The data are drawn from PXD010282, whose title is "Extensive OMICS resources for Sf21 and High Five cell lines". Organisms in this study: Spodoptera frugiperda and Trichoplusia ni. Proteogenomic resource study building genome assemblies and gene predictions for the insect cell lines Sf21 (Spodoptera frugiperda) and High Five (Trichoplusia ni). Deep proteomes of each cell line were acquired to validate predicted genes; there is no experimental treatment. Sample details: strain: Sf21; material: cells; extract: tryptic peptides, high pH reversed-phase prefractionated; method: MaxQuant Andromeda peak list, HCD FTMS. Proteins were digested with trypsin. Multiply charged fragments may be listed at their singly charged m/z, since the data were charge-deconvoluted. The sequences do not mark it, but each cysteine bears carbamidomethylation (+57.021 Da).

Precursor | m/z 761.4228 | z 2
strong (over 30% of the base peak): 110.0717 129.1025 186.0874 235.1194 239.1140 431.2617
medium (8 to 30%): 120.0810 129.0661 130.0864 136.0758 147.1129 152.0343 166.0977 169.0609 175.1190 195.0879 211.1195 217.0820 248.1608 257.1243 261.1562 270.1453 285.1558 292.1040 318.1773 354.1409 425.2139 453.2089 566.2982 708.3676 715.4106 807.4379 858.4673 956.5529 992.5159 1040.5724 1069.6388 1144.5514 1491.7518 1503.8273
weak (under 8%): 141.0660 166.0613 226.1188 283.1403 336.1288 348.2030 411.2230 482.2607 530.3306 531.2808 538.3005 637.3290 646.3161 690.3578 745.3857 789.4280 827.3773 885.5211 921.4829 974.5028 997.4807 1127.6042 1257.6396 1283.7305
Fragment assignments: y1 +K at 147.11, y2 +N at 261.16, y3 +G at 318.18, y4 +L at 431.26, y5 +V at 530.33, y7 +NA at 715.41, y9 +AV at 885.52, y10 +A at 956.55, y11 +I at 1069.64, y13 +DV at 1283.73, b2 +HT at 239.11, b3 +D at 354.14, b4 +V at 453.21, b5 +I at 566.30, b6 +A at 637.33, b7 +A at 708.37, b8 +V at 807.44, b9 +N at 921.48, b10 +A at 992.52, y1-H2O at 129.10, y1-NH3 at 130.09, b3-H2O at 336.13, b7-H2O at 690.36, b8-H2O at 789.43, b10-H2O at 974.50, a2 at 211.12, a4 at 425.21, a5 at 538.30, internal NA at 186.09, internal TD at 217.08, internal AVN at 285.16, imm(H) at 110.07
Likeliest peptide: HTDVIAAVNAVLGNK
Estimated probability: 0.99
Alternatives: none close
Chemical formula: C66H112N20O21
Theoretical neutral mass: 1520.8311 Da
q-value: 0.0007